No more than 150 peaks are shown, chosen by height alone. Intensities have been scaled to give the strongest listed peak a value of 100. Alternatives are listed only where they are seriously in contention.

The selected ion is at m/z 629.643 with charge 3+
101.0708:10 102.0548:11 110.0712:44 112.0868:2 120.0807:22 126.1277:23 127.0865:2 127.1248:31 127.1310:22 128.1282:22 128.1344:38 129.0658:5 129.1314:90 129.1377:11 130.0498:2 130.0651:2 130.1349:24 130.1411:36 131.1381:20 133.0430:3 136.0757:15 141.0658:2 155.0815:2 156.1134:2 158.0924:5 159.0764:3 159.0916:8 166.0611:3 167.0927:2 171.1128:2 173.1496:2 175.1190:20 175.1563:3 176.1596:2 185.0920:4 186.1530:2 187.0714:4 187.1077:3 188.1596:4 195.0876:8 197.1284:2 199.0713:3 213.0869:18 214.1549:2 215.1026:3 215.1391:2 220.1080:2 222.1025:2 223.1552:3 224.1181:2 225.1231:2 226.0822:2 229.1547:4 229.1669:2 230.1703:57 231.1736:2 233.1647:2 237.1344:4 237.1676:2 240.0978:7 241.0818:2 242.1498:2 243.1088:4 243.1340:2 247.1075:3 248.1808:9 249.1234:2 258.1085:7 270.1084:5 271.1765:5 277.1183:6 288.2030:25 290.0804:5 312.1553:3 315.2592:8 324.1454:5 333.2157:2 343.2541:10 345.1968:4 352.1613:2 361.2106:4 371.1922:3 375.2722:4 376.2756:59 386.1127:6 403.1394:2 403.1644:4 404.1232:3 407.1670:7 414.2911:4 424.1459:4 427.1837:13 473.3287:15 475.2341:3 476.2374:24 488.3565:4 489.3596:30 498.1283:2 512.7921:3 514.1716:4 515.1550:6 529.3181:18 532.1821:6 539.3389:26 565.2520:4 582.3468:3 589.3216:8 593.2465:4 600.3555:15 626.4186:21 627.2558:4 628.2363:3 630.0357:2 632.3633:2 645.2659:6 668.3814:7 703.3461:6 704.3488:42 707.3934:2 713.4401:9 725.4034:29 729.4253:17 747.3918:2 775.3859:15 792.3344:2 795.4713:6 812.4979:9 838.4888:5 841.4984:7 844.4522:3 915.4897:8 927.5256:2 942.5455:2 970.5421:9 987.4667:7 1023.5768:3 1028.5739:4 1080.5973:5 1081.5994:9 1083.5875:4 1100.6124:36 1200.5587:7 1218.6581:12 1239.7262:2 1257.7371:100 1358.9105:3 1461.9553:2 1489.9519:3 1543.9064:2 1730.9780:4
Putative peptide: QNC(+57.02)ELFEQLGEYK(+229.16)
How sure: confident
Modifications: carbamidomethylation on C3 and a TMT 6/10/11-plex tag on K13
Elemental formula: C80[13C]4H128N19[15N]O27S
Intensity explained: 42%
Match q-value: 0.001
Order not shown by the fragments: Q1-N2, E7-Q8
Interpreted peaks:
- 101.0708: a1
- 102.0548: immonium E
- 120.0807: immonium F
- 126.1277: reporter
- 127.1248: reporter
- 127.1310: reporter
- 128.1282: reporter
- 128.1344: reporter
- 129.1314: reporter
- 129.1377: reporter
- 130.1349: reporter
- 130.1411: reporter
- 131.1381: reporter
- 133.0430: immonium C(cam)
- 136.0757: immonium Y
- 226.0822: b2-NH3
- 230.1703: tag ion
- 231.1736: tag ion M+1
- 243.1088: b2
- 376.2756: y1
- 386.1127: b3-NH3
- 403.1394: b3
- 514.1716: b4-H2O
- 515.1550: b4-NH3
- 532.1821: b4
- 539.3389: y2
- 627.2558: b5-H2O
- 645.2659: b5
- 668.3814: y3
- 707.3934: y4-H2O
- 725.4034: y4
- 792.3344: b6
- 838.4888: y5

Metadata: Species of origin: Homo sapiens. Conditions of this sample: material: esophageal biopsy; multiplexed: Barrett's esophagus, paired adjacent normal and non-Barrett's control biopsies. The digesting enzyme was trypsin. Spectra were acquired on Q Exactive HF-X. Fragment m/z values are singly charged equivalents where a charge could be assigned, and as recorded otherwise.